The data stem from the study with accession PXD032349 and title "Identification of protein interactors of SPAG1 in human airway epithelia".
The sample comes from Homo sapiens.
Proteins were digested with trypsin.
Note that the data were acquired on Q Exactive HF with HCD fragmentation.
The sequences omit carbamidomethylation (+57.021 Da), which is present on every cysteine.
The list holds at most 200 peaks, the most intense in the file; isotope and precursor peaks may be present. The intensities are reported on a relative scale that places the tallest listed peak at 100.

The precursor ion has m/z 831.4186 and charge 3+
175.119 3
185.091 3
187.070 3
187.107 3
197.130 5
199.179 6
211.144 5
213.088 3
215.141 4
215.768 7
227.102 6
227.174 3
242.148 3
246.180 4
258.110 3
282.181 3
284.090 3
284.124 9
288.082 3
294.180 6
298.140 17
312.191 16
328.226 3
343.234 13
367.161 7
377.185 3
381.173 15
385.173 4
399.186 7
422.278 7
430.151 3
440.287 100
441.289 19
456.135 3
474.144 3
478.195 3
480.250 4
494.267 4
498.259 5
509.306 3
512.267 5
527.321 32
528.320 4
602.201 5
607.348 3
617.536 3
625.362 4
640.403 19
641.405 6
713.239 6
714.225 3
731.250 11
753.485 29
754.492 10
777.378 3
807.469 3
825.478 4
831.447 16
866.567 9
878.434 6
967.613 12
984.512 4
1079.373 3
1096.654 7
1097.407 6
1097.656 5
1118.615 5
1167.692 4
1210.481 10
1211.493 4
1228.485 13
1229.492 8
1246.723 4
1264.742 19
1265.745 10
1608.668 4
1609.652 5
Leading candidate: GEDGDQEPEGTLPAETLLLSPPVK
Match confidence: firm, 99%
Modifications: none | Calculated monoisotopic mass: 2491.2330 Da | Mass error: +0.4 ppm | Share of listed intensity explained: 79% | Backbone bonds with an ion: 15 of 23 | Protein: Dynein axonemal assembly factor 1 (DNAAF1, Q8NEP3) | Species: Homo sapiens | Stretches of unproven order: G1-E2, D3-D5, P8-L12, V23-K24
Identified fragments:
m/z 185.091: internal SP
m/z 187.070: b2
m/z 197.130: internal PV
m/z 199.179: internal LL-CO
m/z 211.144: internal LP
m/z 227.102: internal EP
m/z 227.174: internal LL
m/z 246.180: y2
m/z 282.181: internal LPA
m/z 284.090: b3-H2O
m/z 284.124: internal PEG
m/z 288.082: internal DGD
m/z 294.180: internal PPV
m/z 298.140: internal PAE
m/z 312.191: y6-NH3++
m/z 343.234: y3
m/z 385.173: internal PEGT
m/z 399.186: internal PAET
m/z 440.287: y4
m/z 441.289: y4 iso1
m/z 456.135: b5-H2O
m/z 474.144: b5
m/z 509.306: y5-H2O
m/z 512.267: internal PAETL
m/z 527.321: y5
m/z 528.320: y5 iso1
m/z 602.201: b6
m/z 640.403: y6
m/z 641.405: y6 iso1
m/z 713.239: b7-H2O
m/z 714.225: b7-NH3
m/z 731.250: b7
m/z 753.485: y7
m/z 754.492: y7 iso1
m/z 866.567: y8
m/z 967.613: y9
m/z 1096.654: y10
m/z 1097.407: b11-H2O
m/z 1097.656: y10 iso1
m/z 1167.692: y11
m/z 1210.481: b12-H2O
m/z 1211.493: b12-H2O iso1
m/z 1228.485: b12
m/z 1229.492: b12 iso1
m/z 1246.723: y12-H2O
m/z 1264.742: y12
m/z 1265.745: y12 iso1
m/z 1608.668: b16-H2O
m/z 1609.652: b16-NH3